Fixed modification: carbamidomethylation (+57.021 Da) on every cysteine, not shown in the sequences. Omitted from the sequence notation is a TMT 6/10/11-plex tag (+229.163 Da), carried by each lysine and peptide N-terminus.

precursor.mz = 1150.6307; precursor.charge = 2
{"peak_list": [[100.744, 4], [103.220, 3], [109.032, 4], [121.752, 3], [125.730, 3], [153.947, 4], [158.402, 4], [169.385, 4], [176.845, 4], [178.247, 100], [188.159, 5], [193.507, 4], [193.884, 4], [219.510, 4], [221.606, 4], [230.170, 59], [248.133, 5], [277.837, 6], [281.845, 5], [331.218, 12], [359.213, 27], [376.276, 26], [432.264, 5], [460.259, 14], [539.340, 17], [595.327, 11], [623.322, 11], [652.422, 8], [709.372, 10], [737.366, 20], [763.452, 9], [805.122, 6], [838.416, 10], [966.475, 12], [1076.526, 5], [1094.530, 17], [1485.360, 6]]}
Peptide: ETYNTQQLALEQLYK (99%)
PTMs: only the fixed ones; Formula: C98[13C]8H168N22[15N]2O32; Monoisotopic mass: 2299.2466 Da; Intensity explained: 60%; Bonds covered: 10 of 14; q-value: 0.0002; Protein: Intersectin-2 (ITSN2, Q9NZM3); Protein's organism: Homo sapiens; Precursor neutral mass: 2299.247 Da
Ions assigned:
230.17 whole tag
331.22 a(1)
359.21 b(1)
376.28 y(1)
432.26 a(2)
460.26 b(2)
539.34 y(2)
595.33 a(3)
623.32 b(3)
652.42 y(3)
709.37 a(4)
737.37 b(4)
763.45 y(4)-NH3
838.42 b(5)
966.48 b(6)
1076.53 b(7)-H2O
1094.53 b(7)

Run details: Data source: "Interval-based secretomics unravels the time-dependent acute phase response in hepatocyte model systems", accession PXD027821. The sample was sourced from Homo sapiens. Sample details: material: secretome (cell culture supernatant). Proteolysis was carried out with trypsin. Which instrument? Q Exactive.